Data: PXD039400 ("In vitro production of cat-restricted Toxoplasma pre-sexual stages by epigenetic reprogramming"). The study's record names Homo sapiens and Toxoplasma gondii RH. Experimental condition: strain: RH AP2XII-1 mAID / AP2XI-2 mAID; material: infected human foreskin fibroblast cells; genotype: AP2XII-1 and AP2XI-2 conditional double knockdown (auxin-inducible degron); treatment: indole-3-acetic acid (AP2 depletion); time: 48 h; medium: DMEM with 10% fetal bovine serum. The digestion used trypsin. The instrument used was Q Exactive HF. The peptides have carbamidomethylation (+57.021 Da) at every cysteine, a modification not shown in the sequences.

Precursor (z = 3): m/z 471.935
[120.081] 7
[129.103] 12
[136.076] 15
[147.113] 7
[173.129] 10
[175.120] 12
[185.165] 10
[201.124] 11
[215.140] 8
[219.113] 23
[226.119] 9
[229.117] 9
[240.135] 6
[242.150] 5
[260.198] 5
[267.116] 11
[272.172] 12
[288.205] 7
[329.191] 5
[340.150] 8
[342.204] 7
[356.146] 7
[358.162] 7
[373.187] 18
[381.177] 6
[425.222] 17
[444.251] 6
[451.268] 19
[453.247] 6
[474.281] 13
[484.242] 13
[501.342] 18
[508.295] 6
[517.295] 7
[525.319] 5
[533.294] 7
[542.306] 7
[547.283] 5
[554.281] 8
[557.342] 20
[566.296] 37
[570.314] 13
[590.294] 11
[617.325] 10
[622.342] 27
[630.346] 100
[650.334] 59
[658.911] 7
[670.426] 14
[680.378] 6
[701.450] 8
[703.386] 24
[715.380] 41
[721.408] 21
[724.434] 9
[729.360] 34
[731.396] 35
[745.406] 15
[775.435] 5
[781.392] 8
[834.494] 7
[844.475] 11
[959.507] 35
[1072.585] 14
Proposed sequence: IVELDLTPEEKK - high, 99%
Mods: none
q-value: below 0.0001
Observed mass: 1412.783 Da
Residues whose order the peaks leave open: I1-E3, E9-K11
Identified fragments: 147.113 [y1]; 533.294 [y4]; 630.346 [y5]; 731.396 [y6]; 844.475 [y7]; 959.507 [y8]; 1072.585 [y9]; 342.204 [b3]; 570.314 [b5]; 129.103 [y1-H2O]; 185.165 [a2]; 340.150 [internal-ELD-H2O]; 356.146 [internal-PEE]; 358.162 [internal-ELD]; 484.242 [internal-PEEK]